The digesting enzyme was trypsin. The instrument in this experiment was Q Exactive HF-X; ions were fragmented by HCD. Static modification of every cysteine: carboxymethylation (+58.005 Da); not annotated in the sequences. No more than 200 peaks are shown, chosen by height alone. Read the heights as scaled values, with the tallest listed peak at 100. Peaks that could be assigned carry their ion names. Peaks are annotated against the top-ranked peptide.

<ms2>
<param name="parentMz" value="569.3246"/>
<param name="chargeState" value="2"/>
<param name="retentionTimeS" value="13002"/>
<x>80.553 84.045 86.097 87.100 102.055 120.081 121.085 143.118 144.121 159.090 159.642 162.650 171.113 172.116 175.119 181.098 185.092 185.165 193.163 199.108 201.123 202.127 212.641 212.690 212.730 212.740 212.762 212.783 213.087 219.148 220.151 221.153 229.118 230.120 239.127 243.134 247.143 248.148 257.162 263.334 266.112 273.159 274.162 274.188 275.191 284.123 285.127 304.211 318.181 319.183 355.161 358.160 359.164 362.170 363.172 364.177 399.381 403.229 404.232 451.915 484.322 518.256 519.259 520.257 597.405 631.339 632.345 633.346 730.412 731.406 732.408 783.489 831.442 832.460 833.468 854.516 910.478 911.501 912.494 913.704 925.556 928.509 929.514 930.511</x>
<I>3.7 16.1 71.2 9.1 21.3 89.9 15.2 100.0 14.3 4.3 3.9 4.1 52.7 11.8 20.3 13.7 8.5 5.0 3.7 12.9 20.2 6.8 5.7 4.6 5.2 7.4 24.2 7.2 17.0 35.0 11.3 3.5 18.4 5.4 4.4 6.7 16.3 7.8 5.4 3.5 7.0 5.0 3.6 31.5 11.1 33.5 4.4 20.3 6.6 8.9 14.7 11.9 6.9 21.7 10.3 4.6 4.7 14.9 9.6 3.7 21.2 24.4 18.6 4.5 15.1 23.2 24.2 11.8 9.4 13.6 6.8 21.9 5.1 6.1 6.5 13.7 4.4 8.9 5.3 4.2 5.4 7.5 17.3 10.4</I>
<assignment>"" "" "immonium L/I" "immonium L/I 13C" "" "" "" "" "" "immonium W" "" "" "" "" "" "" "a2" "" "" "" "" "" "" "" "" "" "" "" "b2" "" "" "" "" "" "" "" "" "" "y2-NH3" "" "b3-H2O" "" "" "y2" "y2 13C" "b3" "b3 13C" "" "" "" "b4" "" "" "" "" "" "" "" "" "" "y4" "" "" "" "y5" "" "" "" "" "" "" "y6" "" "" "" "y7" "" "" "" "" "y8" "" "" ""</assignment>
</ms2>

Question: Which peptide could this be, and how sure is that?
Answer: {"DPAAWIPLRV": "confident"}
Probably mixed in: AVFVDLEPTVIDEVR [z=3] - b2 171.113, y1 175.119, b3 318.181, y3 403.229, y4 518.256, y5 631.339, y6 730.412, y8 928.509